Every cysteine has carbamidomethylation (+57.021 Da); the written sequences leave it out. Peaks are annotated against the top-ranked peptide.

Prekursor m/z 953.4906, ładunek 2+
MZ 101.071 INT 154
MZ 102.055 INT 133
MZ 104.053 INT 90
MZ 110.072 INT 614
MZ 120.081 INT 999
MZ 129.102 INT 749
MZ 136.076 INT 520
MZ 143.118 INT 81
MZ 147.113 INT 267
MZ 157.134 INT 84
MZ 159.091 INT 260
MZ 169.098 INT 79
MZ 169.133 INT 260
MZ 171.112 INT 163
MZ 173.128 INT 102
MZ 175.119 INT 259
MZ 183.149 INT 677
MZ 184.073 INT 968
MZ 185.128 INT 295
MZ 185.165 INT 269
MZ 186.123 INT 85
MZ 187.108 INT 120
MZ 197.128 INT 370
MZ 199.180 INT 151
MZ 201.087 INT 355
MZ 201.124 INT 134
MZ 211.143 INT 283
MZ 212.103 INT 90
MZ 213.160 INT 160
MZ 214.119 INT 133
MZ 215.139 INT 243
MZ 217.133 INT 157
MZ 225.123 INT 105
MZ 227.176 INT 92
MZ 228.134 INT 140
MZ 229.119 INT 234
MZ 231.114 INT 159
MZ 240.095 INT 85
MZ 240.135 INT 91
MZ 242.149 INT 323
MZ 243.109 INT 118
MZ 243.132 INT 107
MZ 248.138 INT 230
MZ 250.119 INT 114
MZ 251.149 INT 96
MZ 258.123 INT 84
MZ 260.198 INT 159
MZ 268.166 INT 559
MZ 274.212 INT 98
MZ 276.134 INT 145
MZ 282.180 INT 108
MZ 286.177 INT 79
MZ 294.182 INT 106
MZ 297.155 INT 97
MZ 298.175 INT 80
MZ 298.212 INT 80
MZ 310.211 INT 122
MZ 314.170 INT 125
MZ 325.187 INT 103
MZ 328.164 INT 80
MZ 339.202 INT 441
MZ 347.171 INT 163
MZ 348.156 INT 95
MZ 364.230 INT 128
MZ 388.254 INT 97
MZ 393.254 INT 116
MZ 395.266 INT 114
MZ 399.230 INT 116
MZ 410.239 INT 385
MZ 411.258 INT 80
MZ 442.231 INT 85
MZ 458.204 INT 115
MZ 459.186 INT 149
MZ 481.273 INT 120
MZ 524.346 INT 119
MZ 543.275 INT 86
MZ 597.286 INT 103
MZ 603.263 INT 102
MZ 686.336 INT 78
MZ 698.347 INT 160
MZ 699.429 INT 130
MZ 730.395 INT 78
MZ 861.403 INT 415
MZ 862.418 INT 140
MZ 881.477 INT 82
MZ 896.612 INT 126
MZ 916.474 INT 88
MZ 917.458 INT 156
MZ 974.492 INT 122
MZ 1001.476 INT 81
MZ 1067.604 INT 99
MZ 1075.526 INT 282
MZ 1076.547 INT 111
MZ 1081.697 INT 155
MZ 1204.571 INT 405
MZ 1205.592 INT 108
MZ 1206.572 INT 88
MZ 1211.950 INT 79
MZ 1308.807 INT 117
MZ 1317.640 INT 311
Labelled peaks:
y1 +R	175.119
y6	698.347
y7 +Y	861.403
y8 +L	974.492
y9 +T	1075.526
y10 +E	1204.571
b2 +QF	276.134
b3 +A	347.171
b2-H2O	258.123
b4-H2O	458.204
b4-NH3	459.186
a1	101.071
a2	248.138
int AEL	314.170
int FAE	348.156
E immonium	102.055
F immonium	120.081
Y immonium	136.076
Putative IDs:
* QFAELLETLYTSFTSR: 90%
Molecular formula: C87H132N20O28; Mass error: +7.7 ppm; Backbone bonds with an ion: 8 of 15; Source protein: Uncharacterized protein (NCU02002, Q7SFM9); Organism: Neurospora crassa

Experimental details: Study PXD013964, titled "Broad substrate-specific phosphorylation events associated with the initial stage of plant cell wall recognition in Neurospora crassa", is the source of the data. Species: Neurospora crassa. The sample: strain: FGSC 2489; genotype: wild type; medium: Vogel's salts, pre-grown on 2% sucrose; treatment: glucomannodextrins; dose: 2 mM; time: 2 minute. Digestion was done with trypsin. For these measurements the instrument was Q Exactive.